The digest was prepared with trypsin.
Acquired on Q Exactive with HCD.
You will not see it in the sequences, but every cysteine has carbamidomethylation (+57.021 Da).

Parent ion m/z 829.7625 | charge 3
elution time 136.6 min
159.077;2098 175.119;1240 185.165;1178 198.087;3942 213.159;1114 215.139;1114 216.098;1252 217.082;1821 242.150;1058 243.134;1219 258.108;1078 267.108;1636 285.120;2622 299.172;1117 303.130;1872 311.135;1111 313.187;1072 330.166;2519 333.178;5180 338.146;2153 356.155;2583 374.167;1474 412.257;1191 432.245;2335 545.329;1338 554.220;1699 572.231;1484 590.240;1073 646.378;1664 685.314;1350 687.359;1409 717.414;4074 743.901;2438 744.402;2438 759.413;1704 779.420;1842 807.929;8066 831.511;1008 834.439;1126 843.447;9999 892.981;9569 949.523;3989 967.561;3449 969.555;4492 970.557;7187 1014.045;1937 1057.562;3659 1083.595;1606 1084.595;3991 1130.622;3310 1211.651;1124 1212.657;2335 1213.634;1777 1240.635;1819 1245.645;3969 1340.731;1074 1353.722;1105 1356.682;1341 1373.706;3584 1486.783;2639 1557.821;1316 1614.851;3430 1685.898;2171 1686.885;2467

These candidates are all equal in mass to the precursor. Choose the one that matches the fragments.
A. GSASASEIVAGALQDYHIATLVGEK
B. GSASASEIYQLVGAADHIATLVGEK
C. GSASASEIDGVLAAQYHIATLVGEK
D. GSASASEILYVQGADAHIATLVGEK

Result: A, GSASASEIVAGALQDYHIATLVGEK. b and y ion matches: 26 for A, 14 for B, 15 for C and 14 for D.

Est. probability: 99%
Identified fragments: 159.08 is internal SA; 185.17 is internal IV-CO; 198.09 is b3-H2O; 213.16 is internal IV; 215.14 is internal TL; 216.10 is b3; 217.08 is internal SE; 242.15 is internal LQ; 243.13 is internal EI; 285.12 is b4-H2O; 299.17 is internal VAGA; 303.13 is b4; 313.19 is internal ALQ; 330.17 is internal SEI; 333.18 is y3; 356.16 is b5-H2O; 374.17 is b5; 432.25 is y4; 545.33 is y5; 572.23 is b7-H2O; 590.24 is b7; 646.38 is y6; 685.31 is b8-H2O; 687.36 is y12^2; 717.41 is y7; 743.90 is y13^2; 744.40 is y13^2 isotope; 779.42 is y14^2; 807.93 is y15^2; 834.44 is y16-H2O^2; 843.45 is y16^2; 892.98 is y17^2; 949.52 is y18^2; 967.56 is y9; 1014.05 is y19^2; 1057.56 is y20^2; 1130.62 is y10; 1245.65 is y11; 1356.68 is y12-NH3; 1373.71 is y12; 1486.78 is y13; 1557.82 is y14; 1614.85 is y15; 1685.90 is y16
Probably co-isolated: LGFQQNPIGEWLVR [z=2] - 175.12 is y1; 759.41 is y6; 969.56 is y8; 1083.60 is y9; 1211.65 is y10